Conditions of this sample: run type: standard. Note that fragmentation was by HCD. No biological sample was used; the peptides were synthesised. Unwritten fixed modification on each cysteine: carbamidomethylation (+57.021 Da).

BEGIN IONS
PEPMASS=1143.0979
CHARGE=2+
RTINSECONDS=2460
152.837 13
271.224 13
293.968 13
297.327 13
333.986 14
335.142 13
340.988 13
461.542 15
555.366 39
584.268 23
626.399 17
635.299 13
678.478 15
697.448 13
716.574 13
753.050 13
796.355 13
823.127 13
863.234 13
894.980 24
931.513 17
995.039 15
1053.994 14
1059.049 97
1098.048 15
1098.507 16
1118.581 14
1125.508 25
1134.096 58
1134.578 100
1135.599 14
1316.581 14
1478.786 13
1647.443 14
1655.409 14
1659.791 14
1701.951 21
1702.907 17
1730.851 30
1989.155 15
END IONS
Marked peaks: y5 (555.366); b7 (584.268); y6 (626.399); y7 (697.448); b9 (796.355); y18^2+ (894.980); y20^2+ (995.039); y22^2+ (1059.049); precursor-H2O^2+ (1134.096); precursor-NH3^2+ (1134.578); b18 (1659.791); y17 (1701.951); b19 (1730.851)
Rank 1: APGAAESPDLAASAELHAAPGLLR
Estimated confidence: fairly high
Next best: -
Mods: none; Calculated mass: 2284.1812 Da; Share of listed intensity explained: 54%; Precursor neutral mass: 2284.181 Da; Order not fixed by the main ion series: A1-P2, G3-A4, A5-E6, P8-D9, L10-H17, P20-R24